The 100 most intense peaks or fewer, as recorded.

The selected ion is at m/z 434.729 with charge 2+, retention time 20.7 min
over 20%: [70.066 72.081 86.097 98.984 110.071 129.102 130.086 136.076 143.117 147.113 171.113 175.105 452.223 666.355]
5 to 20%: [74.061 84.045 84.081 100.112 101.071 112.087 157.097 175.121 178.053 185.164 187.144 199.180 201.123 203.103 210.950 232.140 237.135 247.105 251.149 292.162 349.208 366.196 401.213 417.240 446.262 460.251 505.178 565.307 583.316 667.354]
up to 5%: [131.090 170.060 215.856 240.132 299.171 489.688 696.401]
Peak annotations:
| m/z | ion |
|---|---|
| 175.121 | y1 |
| 452.223 | y3 |
| 565.307 | y4 |
| 666.355 | y5 |
| 203.103 | b2 |
| 417.240 | b4 |
| 74.061 | a1 |
| 175.105 | a2 |
| 86.097 | imm. L/I |
| 112.087 | imm. R-17 |
| 136.076 | imm. Y |
| 667.354 | y5 M+1 |
Proposed sequence: TTTLNYR (confidence 0.50)
Measured neutral mass: 867.443 Da

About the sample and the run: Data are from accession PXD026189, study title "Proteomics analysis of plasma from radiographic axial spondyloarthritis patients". Species of origin: Homo sapiens. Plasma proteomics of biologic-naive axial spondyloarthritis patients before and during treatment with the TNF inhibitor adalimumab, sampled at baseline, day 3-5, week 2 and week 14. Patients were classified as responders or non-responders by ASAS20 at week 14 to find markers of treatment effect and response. Experimental condition: material: depleted plasma; treatment: adalimumab; clinical group: axial spondyloarthritis, responder. Digest: trypsin. Note that the instrument was Q Exactive HF.